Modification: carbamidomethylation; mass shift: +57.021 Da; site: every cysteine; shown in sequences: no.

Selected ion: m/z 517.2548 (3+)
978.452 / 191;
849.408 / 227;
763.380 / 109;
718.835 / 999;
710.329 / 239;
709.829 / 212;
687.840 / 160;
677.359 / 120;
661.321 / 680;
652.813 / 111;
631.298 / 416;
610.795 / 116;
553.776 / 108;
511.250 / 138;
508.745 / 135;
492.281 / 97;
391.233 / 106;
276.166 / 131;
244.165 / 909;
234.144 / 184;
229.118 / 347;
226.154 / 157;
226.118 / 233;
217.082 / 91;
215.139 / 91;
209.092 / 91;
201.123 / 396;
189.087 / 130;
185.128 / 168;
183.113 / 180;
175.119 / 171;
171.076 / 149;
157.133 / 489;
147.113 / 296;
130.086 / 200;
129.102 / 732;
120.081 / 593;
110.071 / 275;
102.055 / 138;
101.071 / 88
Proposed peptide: IDTNKEGDGQTFPK (prob. 0.99)
Mods: none; Formula: C66H104N18O25; Precursor mass error: +0.4 ppm; Intensity explained: 71%; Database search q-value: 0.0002
Ion assignments: y(13) 2+ (718.835); y(2) (244.165); y(1)-H2O (129.102); y(12) 2+ (661.321); F immonium (120.081); a(2) (201.123); b(2) (229.118); y(1) (147.113); y(13)-H2O 2+ M+1 (710.329); y(8) (849.408); y(13)-H2O 2+ (709.829); y(1)-NH3 (130.086); y(9) (978.452); y(2)-H2O (226.154); prec-H2O 3+ (511.250); E immonium (102.055); int. DT-CO (189.087); y(6) (677.359); y(11) 2+ (610.795); y(12)-NH3 2+ (652.813); y(10) 2+ (553.776); y(3) (391.233); y(4) (492.281); int. DT (217.082); Q immonium (101.071)

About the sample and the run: In terms of species, the sample is from Brugia malayi. Worm lysis in SDS/DTT, FASP trypsin digestion, optional Fbs1-GYR N-glycopeptide enrichment, PNGase F deglycosylation in 18O water; nanoLC C18 (Aurora 25 cm) 180 min gradient, Q Exactive, top-10 stepped-energy HCD, technical triplicates. enzyme=trypsin. Spectra were acquired on Q Exactive.